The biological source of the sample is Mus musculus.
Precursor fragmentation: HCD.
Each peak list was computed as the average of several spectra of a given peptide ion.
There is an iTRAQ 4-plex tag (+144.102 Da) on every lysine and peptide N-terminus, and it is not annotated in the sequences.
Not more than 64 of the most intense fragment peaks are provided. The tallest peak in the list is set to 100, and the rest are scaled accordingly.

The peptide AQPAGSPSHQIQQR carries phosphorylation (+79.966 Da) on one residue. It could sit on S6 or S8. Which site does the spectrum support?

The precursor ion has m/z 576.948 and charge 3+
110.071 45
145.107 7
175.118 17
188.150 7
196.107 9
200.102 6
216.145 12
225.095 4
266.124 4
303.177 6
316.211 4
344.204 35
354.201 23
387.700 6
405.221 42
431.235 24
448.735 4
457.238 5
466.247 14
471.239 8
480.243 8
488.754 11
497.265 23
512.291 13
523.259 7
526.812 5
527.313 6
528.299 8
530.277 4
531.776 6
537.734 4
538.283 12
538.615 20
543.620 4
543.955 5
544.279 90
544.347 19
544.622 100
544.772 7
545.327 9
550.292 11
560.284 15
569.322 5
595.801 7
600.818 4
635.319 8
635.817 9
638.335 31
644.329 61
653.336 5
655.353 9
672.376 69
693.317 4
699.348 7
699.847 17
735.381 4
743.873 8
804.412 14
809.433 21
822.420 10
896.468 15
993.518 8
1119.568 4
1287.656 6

The fragment evidence, y8++ at 497.265, y7 at 896.468 and y8 at 993.518, agrees with S6 but not with S8. The modification is on S6: AQPAGS(ph)PSHQIQQR.

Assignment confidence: 0.99
Ion assignments: 110.071 -> Imm-H, 145.107 -> tag ion, 175.118 -> y1, 188.150 -> a1, 216.145 -> b1, 225.095 -> internal SH, 266.124 -> internal HQ, 303.177 -> y2, 316.211 -> a2, 344.204 -> b2, 405.221 -> y6++, 431.235 -> y3, 448.735 -> y7++, 466.247 -> internal SHQI, 480.243 -> b9-H3PO4++, 488.754 -> y8-NH3++, 497.265 -> y8++, 512.291 -> b4, 531.776 -> y9-H3PO4++, 560.284 -> y10-H3PO4++, 595.801 -> y11-H3PO4++, 600.818 -> b11-H3PO4++, 638.335 -> b6-H3PO4, 644.329 -> y12-H3PO4++, 655.353 -> y5-NH3, 672.376 -> y5, 693.317 -> y12++, 735.381 -> b7-H3PO4, 809.433 -> y6, 822.420 -> b8-H3PO4, 896.468 -> y7, 993.518 -> y8, 1119.568 -> y10-H3PO4, 1287.656 -> y12-H3PO4